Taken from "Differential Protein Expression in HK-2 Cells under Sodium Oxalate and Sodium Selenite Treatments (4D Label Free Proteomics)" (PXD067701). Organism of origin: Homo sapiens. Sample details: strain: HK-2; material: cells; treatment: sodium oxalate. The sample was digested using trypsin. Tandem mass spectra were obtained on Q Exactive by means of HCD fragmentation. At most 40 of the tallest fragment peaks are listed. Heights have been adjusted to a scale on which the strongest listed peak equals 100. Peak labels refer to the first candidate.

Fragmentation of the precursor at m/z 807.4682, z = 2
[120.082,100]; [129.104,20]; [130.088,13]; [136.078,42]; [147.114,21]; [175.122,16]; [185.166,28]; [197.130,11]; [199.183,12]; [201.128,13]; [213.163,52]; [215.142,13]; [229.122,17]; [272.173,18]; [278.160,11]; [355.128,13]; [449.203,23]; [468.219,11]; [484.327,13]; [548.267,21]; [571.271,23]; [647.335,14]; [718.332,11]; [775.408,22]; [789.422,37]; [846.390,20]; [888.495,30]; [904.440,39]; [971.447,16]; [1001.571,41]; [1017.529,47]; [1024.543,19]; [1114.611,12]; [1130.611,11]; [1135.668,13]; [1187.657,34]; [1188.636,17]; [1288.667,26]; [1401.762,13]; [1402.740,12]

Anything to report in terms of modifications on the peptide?
Yes, list carbamidomethylation on C13.

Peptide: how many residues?
The peptide is 14 residues long.

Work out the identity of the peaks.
{"175.122": "y1 +R", "449.203": "y3 +NC[Carbamidomethyl]", "548.267": "y4 +V", "647.335": "y5 +V", "775.408": "y6 +Q", "904.440": "y7 +E", "1017.529": "y8 +L", "1130.611": "y9 +I", "1288.667": "y11 +TG", "1401.762": "y12 +L", "213.163": "b2 +IV", "484.327": "b5 +LTG", "185.166": "a2"}

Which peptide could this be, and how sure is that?
#1 IVLTGILEQVVNC[Carbamidomethyl]R: 0.99

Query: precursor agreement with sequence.
+15.3 ppm, based on a calculated m/z of 807.4558.

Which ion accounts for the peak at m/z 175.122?
m/z 175.122 is assigned as y1, that is, the last residue (R), charge 1+.